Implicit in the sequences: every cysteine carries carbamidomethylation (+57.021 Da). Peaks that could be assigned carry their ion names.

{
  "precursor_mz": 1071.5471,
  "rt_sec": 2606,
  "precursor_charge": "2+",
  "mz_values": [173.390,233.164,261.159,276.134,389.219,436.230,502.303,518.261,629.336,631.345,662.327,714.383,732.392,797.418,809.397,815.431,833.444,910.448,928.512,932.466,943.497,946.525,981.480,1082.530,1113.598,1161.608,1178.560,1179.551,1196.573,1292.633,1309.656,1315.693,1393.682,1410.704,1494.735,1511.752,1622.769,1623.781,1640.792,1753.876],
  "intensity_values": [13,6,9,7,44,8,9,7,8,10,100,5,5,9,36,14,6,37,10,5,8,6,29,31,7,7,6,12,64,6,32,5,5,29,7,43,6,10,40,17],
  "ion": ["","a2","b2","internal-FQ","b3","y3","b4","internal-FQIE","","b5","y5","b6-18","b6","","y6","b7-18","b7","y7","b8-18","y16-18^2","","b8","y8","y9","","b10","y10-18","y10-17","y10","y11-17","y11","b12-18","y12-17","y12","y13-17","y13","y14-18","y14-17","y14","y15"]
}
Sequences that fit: {"IFQIETTLNTATFPENFR": "99%"}
Formula: C98H148N24O30; Calculated mass: 2141.0793 Da; Precursor mass error: +0.2 ppm; Taxon: Ferrimicrobium acidiphilum; Measured neutral mass: 2141.080 Da

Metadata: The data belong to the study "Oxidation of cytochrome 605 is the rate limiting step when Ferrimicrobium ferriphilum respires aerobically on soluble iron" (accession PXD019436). Material from Ferrimicrobium acidiphilum DSM 19497 was analysed. The sample: run type: fraction series; strain: DSM 19497; material: cells; fraction: basic reverse phase fraction 03. Protease for the digest: trypsin. Which instrument and fragmentation? Orbitrap Fusion and HCD.